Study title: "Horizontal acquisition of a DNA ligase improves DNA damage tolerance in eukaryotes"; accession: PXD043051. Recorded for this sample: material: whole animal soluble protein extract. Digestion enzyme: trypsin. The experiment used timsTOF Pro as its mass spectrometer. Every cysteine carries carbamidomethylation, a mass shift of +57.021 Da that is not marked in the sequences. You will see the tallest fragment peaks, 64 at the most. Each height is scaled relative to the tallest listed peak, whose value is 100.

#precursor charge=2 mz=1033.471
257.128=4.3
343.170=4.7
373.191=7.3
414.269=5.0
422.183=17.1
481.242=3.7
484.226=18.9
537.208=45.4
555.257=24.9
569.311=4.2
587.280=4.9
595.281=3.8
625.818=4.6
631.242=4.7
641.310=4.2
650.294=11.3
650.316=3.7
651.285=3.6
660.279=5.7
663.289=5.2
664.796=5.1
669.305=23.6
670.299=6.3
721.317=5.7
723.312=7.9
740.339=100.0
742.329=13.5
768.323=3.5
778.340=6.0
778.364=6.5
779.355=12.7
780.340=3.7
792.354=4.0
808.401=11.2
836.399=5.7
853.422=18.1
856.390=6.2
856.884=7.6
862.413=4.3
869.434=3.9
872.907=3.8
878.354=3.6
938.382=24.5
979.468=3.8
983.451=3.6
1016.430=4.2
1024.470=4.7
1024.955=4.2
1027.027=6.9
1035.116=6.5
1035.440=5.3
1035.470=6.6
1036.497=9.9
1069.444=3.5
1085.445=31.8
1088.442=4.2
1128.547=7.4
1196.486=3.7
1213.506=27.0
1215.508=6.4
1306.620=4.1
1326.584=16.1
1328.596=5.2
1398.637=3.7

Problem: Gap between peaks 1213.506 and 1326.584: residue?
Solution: Taking the difference yields 113.078, in agreement with leucine or isoleucine (L/I), residue mass 113.084.

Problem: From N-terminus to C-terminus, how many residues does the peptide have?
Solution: The peptide is 17 residues long.

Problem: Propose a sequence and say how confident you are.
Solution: {"(pyro)-QMLQANALQFCQIDSCR": "99%"}

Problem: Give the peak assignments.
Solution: 373.19: internal MLQ; 422.18: y3; 484.23: b4; 537.21: y4; 555.26: b5; 641.31: a6; 650.29: y5; 651.29: b6-H2O; 669.31: b6; 723.31: b7-NH3; 740.34: b7; 778.34: y6; 836.40: b8-NH3; 853.42: b8; 938.38: y7; 1024.47: precursor-H2O++; 1024.96: precursor-NH3++; 1085.45: y8; 1128.55: b10; 1196.49: y9-NH3; 1213.51: y9; 1326.58: y10; 1398.64: b12-H2O

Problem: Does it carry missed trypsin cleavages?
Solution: None.

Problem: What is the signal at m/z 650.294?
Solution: m/z: 650.294 | Ion: y5 | Description: the last 5 residues (IDSCR), charge 1+

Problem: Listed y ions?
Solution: y3, y4, y5, y6, y7, y8, y9 and y10.

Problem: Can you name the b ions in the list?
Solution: b4, b5, b6, b7, b8 and b10.